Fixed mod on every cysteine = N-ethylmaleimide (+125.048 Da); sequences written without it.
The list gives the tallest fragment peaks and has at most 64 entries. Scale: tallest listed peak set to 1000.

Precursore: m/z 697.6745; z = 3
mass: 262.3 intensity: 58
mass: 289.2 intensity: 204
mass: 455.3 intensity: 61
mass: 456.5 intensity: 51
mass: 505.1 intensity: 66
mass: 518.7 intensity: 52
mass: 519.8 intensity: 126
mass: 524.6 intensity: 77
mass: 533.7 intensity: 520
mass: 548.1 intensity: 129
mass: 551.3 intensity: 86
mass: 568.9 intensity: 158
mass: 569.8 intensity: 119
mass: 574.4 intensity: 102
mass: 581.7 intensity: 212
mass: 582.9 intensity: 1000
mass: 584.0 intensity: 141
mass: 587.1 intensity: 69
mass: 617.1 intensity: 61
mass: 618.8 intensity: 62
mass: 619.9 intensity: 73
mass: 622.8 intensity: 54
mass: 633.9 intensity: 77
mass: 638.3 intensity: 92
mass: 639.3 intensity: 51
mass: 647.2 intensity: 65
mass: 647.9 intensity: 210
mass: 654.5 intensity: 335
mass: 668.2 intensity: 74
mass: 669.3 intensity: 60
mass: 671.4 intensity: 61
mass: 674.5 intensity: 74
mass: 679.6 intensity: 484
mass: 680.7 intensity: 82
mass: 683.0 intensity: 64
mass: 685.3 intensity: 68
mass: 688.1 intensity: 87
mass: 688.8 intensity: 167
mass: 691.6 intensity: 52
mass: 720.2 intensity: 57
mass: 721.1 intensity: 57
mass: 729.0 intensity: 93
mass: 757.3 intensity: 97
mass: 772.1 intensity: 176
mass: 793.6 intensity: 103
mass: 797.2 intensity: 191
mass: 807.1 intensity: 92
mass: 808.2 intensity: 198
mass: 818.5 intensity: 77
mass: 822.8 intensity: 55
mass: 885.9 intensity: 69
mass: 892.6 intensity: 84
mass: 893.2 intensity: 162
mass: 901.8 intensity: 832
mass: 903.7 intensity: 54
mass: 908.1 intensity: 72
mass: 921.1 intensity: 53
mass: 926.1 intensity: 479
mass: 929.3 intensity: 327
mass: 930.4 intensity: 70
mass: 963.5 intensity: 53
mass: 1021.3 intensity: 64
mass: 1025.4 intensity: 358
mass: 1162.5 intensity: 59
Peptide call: ERGITISTAHVEYETDNR
Conf.: 0.99
Next best: nothing close
PTMs: none | Molecular formula: C87H139N27O33 | Theoretical neutral mass: 2090.0029 Da | Precursor error: -0.6 ppm | Intensity explained: 46% | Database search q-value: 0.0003 | Measured neutral mass: 2090.002 Da
Identified fragments: y2 (289.2) | y4 (505.1) | y6 (797.2) | y7 (926.1) | y8 (1025.4) | y9 (1162.5) | y9^2 (581.7) | y14^2 (818.5) | y17^3 (654.5) | b7 (757.3) | b9 (929.3) | b10^2 (533.7) | b12^2 (647.9) | b14^2 (793.6) | b16^2 (901.8) | b11-H2O^2 (574.4) | b16-H2O^2 or b16-NH3^2 (893.2) | b9 M+1 (930.4)

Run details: The sample was digested using trypsin. Note that the data were acquired on Orbitrap Fusion Lumos with CID fragmentation. Expect fragment mass errors of up to 0.5 m/z.